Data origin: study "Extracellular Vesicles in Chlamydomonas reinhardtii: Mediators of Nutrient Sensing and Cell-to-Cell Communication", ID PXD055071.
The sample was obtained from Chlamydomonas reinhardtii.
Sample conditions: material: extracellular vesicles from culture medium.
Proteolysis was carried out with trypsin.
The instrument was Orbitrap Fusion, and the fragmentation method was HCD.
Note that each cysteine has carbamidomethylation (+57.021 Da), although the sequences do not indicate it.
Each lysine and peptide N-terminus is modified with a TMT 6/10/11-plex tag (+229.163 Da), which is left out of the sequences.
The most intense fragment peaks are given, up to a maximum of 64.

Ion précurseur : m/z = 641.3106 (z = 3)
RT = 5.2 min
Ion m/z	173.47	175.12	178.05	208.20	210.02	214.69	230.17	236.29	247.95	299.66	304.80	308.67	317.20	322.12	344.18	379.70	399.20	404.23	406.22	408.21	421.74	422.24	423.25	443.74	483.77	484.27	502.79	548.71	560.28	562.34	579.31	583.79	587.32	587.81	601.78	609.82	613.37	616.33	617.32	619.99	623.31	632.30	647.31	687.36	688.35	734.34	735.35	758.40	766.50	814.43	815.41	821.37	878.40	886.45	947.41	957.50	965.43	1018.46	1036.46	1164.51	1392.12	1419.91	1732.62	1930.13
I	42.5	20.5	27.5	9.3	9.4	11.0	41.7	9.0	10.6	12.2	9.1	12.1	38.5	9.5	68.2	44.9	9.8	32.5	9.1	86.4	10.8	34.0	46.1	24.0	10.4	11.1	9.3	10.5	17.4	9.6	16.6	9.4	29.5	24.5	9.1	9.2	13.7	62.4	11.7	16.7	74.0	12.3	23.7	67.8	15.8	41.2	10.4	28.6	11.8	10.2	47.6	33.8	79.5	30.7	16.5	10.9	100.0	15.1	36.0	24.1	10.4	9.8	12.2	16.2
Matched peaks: 175.12 y1, 560.28 y5, 647.31 y6, 734.34 y7, 821.37 y8, 878.40 y9, 965.43 y10, 1036.46 y11, 1164.51 y13, 616.33 b4, 687.36 b5, 758.40 b6, 815.41 b7, 886.45 b8, 957.50 b9, 947.41 y10-H2O, 1018.46 y11-H2O, 484.27 b3-H2O, 230.17 cleaved tag
First choice: NASNAAGAASGSSSGAQER
Match confidence: very high
Theoretical neutral mass: 1920.9088 Da
Precursor mass error: +0.6 ppm
Share of listed intensity explained: 43%
Backbone bonds with an ion: 12 of 18
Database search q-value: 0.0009
Measured neutral mass: 1920.910 Da